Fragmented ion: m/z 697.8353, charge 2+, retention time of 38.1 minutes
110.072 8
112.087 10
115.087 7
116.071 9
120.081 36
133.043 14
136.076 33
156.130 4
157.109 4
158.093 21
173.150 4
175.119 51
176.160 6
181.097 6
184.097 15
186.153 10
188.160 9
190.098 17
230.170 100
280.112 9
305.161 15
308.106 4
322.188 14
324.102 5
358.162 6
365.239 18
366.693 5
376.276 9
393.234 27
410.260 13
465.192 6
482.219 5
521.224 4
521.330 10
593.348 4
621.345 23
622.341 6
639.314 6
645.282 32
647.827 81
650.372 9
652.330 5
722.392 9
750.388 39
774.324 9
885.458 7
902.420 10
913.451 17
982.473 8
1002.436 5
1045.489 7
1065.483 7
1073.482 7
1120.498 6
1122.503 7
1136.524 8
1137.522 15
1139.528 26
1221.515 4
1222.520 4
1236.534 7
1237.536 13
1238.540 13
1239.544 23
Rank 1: [+229.1629]-YK[+100.0160]EYC[+57.0215]FR (confidence 90%)
Chemical formula: C61[13C]4H92N13[15N]O18S
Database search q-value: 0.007
Measured neutral mass: 1393.656 Da
Order taken from the database: none
Labelled peaks:
112.087  imm(R-NH3)
120.081  imm(F)
133.043  imm(C(cam))
136.076  imm(Y)
157.109  y1-H2O
158.093  y1-NH3
175.119  y1
230.170  whole tag
305.161  y2-NH3
322.188  y2
365.239  a1
393.234  b1
465.192  y3-NH3
482.219  y3
521.224  int. K[+100.0160]EY
593.348  a2
621.345  b2
645.282  y4
722.392  a3
750.388  b3
774.324  y5
885.458  a4
913.451  b4
1002.436  y6
1045.489  a5
1073.482  b5

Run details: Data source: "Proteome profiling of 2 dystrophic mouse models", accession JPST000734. Taxonomy: Mus musculus. Experimental condition: strain: C57BL/6 background; material: tibialis anterior muscle; health: mixed: healthy and Duchenne muscular dystrophy models; time: 16 weeks of age; multiplexed genotypes: wild type, mdx, mdx52 (3 mice each); fraction: IEF fraction 49. For digestion, trypsin was used. Fragmentation: HCD; instrument: Q Exactive.